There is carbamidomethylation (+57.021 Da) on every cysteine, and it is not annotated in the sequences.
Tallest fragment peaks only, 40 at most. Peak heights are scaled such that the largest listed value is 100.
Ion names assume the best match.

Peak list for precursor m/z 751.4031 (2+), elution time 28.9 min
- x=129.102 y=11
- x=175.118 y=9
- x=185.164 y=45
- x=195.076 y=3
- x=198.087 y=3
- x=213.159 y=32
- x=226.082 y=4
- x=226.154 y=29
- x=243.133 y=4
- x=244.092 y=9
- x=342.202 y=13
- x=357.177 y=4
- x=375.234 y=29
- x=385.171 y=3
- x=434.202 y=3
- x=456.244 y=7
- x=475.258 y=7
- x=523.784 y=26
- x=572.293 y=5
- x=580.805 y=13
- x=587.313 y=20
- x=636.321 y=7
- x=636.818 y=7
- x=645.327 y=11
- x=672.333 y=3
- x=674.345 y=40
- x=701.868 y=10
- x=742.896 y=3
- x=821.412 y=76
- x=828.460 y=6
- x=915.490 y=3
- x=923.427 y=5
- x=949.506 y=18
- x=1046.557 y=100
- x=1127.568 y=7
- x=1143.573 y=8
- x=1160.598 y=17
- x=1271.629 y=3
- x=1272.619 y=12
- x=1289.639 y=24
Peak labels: 175.12 (y1 +R), 375.23 (y3 +VT), 587.31 (y5 +PD), 674.35 (y6 +S), 821.41 (y7 +F), 949.51 (y8 +K), 475.26 (y8(2+)), 1046.56 (y9 +P), 523.78 (y9(2+)), 1160.60 (y10 +N), 580.81 (y10(2+)), 1289.64 (y11 +E), 645.33 (y11(2+)), 701.87 (y12(2+) +I), 213.16 (b2 +VI), 342.20 (b3 +E), 456.24 (b4 +N), 828.46 (b7 +PKF), 915.49 (b8 +S), 1127.57 (b10 +PD), 1143.57 (y10-NH3), 572.29 (y10-NH3(2+)), 1271.63 (y11-H2O), 1272.62 (y11-NH3), 636.32 (y11-H2O(2+)), 636.82 (y11-NH3(2+)), 185.16 (a2), 226.08 (EN-H2O internal), 226.15 (PK internal), 243.13 (IE internal), 244.09 (EN internal), 357.18 (IEN internal), 672.33 (PKFSPD internal)
Candidate peptides: {"VIENPKFSPDVTR": 0.99}
Modified residues: none; Elemental formula: C67H108N18O21; Calculated mass: 1500.7936 Da; Precursor error: -1.3 ppm; Cleavages seen: 10 of 12; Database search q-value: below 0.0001; From protein: Glu/Leu/Phe/Val dehydrogenase, C terminal (Fjoh_0457, A5FMS4); Species: Flavobacterium johnsoniae; Precursor neutral mass: 1500.792 Da

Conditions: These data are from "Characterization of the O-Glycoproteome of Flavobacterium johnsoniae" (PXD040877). The sample comes from Flavobacterium johnsoniae UW101. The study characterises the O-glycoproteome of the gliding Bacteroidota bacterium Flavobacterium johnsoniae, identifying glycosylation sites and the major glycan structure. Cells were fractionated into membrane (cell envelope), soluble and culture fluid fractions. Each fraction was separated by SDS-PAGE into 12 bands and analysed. Experimental condition: strain: UW101; extract: SDS-PAGE gel bands, trypsin digest. Enzymatic digestion was performed using trypsin. Spectrometer: Orbitrap Fusion Lumos.